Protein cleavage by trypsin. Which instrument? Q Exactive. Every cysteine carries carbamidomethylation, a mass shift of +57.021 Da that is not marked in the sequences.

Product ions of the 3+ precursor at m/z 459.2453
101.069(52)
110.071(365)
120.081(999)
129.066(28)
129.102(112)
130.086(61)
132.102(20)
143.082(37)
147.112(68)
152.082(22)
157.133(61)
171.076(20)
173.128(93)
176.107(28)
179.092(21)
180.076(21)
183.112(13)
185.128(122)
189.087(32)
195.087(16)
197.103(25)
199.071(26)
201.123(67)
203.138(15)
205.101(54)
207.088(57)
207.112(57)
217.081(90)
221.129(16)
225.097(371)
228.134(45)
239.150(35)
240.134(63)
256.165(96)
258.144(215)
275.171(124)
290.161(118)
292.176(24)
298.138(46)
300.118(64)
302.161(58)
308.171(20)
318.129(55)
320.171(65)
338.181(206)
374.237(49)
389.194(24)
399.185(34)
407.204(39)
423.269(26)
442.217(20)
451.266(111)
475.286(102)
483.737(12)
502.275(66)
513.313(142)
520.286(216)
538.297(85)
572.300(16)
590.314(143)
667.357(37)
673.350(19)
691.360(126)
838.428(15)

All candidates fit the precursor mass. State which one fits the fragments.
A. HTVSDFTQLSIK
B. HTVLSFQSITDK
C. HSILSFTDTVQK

Candidate C: HSILSFTDTVQK.

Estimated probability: 0.99
Assigned peaks: 147.112 -> y1; 275.171 -> y2; 374.237 -> y3; 475.286 -> y4; 590.314 -> y5; 691.360 -> y6; 838.428 -> y7; 225.097 -> b2; 338.181 -> b3; 451.266 -> b4; 538.297 -> b5; 129.102 -> y1-H2O; 130.086 -> y1-NH3; 258.144 -> y2-NH3; 572.300 -> y5-H2O; 673.350 -> y6-H2O; 207.088 -> b2-H2O; 320.171 -> b3-H2O; 520.286 -> b5-H2O; 667.357 -> b6-H2O; 442.217 -> b8-H2O++; 197.103 -> a2; 423.269 -> a4; 173.128 -> internal SI-CO; 183.112 -> internal SI-H2O; 189.087 -> internal TD-CO; 199.071 -> internal TD-H2O; 201.123 -> internal SI; 217.081 -> internal TD; 228.134 -> internal VQ; 300.118 -> internal TDT-H2O; 318.129 -> internal TDT; 101.069 -> Q immonium; 110.071 -> H immonium; 120.081 -> F immonium